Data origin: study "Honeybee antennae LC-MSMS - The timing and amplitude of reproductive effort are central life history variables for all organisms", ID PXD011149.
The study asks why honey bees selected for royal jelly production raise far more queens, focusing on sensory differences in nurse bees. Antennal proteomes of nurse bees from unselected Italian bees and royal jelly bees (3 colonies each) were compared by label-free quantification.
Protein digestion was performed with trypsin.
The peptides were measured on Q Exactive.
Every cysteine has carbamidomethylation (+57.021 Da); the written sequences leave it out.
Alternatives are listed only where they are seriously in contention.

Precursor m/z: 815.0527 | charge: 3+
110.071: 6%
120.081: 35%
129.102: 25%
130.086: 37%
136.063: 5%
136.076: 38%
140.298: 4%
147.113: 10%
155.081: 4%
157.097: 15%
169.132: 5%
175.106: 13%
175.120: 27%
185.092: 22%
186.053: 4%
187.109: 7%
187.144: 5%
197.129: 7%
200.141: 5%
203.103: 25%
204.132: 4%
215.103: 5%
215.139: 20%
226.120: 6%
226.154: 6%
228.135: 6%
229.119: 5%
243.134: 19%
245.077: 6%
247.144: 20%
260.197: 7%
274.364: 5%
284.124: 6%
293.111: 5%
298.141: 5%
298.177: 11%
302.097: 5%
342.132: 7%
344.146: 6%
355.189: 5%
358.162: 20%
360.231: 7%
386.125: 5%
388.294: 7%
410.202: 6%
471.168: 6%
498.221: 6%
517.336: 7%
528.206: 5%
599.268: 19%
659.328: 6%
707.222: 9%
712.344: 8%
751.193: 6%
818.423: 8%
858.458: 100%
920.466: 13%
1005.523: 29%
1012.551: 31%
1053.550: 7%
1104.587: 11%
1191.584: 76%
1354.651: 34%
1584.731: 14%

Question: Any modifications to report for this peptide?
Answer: None to report.

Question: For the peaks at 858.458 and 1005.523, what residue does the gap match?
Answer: The two peaks differ by 147.065; this matches phenylalanine (F), residue mass 147.068.

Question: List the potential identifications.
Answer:
* TTIEDVEATEYGEFPEDEKLK | confident, 99%

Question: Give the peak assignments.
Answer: 120.081 [Imm-F], 129.102 [y1-H2O], 130.086 [y1-NH3], 136.076 [Imm-Y], 147.113 [y1], 175.106 [a2], 185.092 [b2-H2O], 187.109 [int(DV-CO)], 187.144 [int(TI-CO)], 197.129 [int(TI-H2O)], 203.103 [b2], 215.103 [int(DV)], 215.139 [int(TI)], 229.119 [int(VE)], 243.134 [int(IE)], 245.077 [int(ED)], 260.197 [y2], 298.177 [b3-H2O], 342.132 [int(PED)], 344.146 [int(EDV)], 358.162 [int(IED)], 388.294 [y3], 517.336 [y4], 599.268 [int(PEDEK)], 659.328 [b6], 858.458 [y7], 1005.523 [y8], 1191.584 [y10], 1354.651 [y11], 1584.731 [y13]

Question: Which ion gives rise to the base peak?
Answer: m/z 858.458: y7, the last 7 residues (PEDEKLK), charge 1+.

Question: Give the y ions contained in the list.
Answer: y1, y2, y3, y4, y7, y8, y10, y11 and y13.